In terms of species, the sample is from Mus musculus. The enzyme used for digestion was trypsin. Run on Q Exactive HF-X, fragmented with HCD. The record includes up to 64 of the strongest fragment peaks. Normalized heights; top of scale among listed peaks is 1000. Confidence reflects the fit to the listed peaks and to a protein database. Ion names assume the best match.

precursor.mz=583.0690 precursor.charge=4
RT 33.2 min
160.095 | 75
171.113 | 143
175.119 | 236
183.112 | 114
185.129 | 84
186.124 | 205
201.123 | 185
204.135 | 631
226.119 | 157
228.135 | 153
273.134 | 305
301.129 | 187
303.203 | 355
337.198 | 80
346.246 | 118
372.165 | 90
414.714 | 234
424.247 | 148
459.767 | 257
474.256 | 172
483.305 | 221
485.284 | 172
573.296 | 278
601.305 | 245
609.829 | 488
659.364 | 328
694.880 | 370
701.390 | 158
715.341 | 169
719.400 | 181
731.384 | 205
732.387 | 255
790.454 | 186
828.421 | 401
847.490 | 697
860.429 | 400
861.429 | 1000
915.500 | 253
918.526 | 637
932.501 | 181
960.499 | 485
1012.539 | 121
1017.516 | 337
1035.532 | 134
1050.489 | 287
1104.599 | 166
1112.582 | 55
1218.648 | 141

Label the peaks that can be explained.
847.490: y8
918.526: y9
609.829: y11 2+
828.421: b7
694.880: y13 2+
659.364: y12 2+
273.134: int(NW-CO)
459.767: y9 2+
601.305: y11-NH3 2+
414.714: b7 2+
483.305: y4
301.129: int(NW)
474.256: int(HHAK)
1104.599: y10
701.390: y19 3+
228.135: b2
424.247: y8 2+
171.113: int(AV)
1218.648: y11
1012.539: b9
346.246: y3
372.165: int(NWA)
185.129: int(IA)
337.198: int(HAK)

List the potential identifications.
LNKQQTDIAVNWAGGLHHAKK (0.99)

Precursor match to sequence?
The computed m/z is 583.0686; the error is therefore +0.8 ppm.